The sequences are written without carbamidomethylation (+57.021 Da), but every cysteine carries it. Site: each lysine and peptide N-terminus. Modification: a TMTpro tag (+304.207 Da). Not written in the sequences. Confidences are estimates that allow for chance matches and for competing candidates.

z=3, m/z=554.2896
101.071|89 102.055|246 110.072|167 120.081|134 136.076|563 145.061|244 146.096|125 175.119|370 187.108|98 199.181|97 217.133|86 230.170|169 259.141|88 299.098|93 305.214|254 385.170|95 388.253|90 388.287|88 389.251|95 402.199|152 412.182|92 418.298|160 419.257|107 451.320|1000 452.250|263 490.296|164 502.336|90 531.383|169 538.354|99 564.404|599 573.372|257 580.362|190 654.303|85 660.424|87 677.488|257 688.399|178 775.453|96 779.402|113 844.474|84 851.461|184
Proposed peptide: M[Oxidation]QTEYDALITR (confident)
Modified residues: oxidation on M1; Molecular formula: C65[13C]7H118N16[15N]2O24S; Mass error: +0.4 ppm; Matched intensity: 35%; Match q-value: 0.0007; Precursor neutral mass: 1659.847 Da; Order not fixed by the main ion series: Q2-E4, I9-T10
Peak assignments: y1 = 175.12, y3 = 389.25, y4 = 502.34, y5 = 573.37, y6 = 688.40, y7 = 851.46, b1 = 452.25, y2-NH3 = 259.14, immonium Q = 101.07, immonium E = 102.06, immonium Y = 136.08, tag ion = 305.21

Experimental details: Sampled organism(s): Arabidopsis thaliana. Sample details: material: seedlings; medium: MS solid medium. The peptides come from proteins digested with trypsin. Recorded with HCD fragmentation (instrument: Q Exactive HF).